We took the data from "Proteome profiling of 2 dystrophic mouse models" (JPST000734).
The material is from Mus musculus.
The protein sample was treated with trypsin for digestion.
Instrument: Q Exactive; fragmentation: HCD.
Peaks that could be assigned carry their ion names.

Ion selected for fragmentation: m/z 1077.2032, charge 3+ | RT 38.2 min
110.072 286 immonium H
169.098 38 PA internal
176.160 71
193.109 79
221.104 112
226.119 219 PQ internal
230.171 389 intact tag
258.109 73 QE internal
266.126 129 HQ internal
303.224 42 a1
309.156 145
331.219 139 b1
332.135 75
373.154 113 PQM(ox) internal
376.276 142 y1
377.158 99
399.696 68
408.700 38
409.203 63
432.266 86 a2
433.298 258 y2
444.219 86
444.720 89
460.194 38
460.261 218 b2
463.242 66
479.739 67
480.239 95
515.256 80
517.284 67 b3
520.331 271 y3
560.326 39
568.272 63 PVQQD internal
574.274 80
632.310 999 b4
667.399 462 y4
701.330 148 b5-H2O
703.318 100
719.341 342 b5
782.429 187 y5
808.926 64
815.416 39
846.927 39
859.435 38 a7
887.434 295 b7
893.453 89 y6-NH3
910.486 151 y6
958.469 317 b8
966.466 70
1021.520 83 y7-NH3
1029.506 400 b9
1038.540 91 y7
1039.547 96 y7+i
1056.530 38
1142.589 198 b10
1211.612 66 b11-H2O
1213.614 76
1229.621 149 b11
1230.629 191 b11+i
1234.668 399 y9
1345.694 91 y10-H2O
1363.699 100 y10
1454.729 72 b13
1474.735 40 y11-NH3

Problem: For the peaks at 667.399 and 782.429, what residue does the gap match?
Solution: The spacing of 115.030 matches aspartate (D), whose residue mass is 115.027.

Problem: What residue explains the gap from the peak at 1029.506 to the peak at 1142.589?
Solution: The peaks are 113.083 apart, matching leucine or isoleucine (L/I) with residue mass 113.084.

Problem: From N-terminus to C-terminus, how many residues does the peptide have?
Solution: Number of residues: 26.

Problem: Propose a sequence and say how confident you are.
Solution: (tmt)-TEGDSPAAALSPQM(ox)HQEPVQQDFSGK(tmt), probability 0.99

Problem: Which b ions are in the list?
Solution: b1, b2, b3, b4, b5, b7, b8, b9, b10, b11 and b13.

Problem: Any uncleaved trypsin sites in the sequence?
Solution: No missed sites.